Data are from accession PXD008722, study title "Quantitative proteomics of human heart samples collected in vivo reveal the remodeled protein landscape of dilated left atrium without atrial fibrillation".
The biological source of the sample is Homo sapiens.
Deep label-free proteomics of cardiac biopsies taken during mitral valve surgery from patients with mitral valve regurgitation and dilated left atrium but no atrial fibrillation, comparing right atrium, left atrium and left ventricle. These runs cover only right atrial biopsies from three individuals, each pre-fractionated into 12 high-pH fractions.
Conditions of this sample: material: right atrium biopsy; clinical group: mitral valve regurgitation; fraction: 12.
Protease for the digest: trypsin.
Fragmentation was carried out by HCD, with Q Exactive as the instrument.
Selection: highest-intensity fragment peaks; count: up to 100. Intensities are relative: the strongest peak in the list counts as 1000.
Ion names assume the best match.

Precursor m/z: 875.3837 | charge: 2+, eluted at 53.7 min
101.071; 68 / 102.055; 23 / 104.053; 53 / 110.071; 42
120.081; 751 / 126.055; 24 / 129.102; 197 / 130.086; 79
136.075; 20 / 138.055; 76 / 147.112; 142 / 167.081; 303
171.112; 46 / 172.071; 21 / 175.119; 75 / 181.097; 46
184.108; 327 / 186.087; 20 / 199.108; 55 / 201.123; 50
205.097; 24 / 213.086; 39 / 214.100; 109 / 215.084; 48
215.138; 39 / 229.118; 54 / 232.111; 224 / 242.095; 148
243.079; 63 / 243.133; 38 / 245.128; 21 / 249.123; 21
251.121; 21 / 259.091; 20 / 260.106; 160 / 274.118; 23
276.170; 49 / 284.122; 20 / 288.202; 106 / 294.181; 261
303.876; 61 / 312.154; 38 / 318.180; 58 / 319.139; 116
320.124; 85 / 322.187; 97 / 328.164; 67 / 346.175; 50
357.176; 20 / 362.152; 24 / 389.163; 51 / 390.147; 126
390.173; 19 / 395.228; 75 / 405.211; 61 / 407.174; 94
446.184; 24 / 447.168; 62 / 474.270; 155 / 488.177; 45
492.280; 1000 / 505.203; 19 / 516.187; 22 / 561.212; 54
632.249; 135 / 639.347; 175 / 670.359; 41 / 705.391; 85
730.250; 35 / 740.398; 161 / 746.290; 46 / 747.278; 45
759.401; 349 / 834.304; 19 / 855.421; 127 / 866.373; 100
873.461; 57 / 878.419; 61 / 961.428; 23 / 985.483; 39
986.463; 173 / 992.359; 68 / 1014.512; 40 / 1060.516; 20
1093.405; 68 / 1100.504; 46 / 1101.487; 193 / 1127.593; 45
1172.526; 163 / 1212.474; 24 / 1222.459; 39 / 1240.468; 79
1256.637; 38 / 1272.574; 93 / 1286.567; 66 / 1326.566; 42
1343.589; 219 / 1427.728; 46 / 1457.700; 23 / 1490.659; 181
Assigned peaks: {"y1 +K": 147.112, "y2 +F": 294.181, "y3 +T": 395.228, "y4 +P": 492.280, "y5 +F": 639.347, "y6 +T": 740.398, "y7 +N[+0.9840]": 855.421, "y8 +M": 986.463, "y9 +D": 1101.487, "y10 +A": 1172.526, "y11 +N": 1286.567, "y12 +G": 1343.589, "y13 +F": 1490.659, "b2 +QM": 260.106, "b3 +F": 407.174, "y1-H2O": 129.102, "y1-NH3": 130.086, "y2-H2O": 276.170, "y4-H2O": 474.270, "y12-NH3": 1326.566, "b2-H2O": 242.095, "b2-NH3": 243.079, "b3-H2O": 389.163, "b3-NH3": 390.147, "b4-H2O": 446.184, "b4-NH3": 447.168, "b5-NH3": 561.212, "b6-NH3": 632.249, "b7-H2O": 746.290, "b7-NH3": 747.278, "b9-H2O": 992.359, "b10-H2O": 1093.405, "b11-H2O": 1240.468, "a1": 101.071, "a2": 232.111, "prec-H2O(2+)": 866.373, "int PT-CO": 171.112, "int GN": 172.071, "int PT-H2O": 181.097, "int NA": 186.087, "int PT": 199.108, "int FG": 205.097, "int FP": 245.128, "int TF": 249.123, "int FGN": 319.139, "int TFP-H2O": 328.164, "int TFP": 346.175, "int FGNA": 390.173, "imm. M": 104.053, "imm. F": 120.081}
Top candidate: QMFGNADMN[+0.9840]TFPTFK - 0.99
Molecular formula: C78H112N18O24S2 | Calculated mass: 1748.7538 Da | Intensity explained: 67% | Bond coverage: 13 of 14 | Protein's organism: Homo sapiens | Residues whose order the peaks leave open: Q1-M2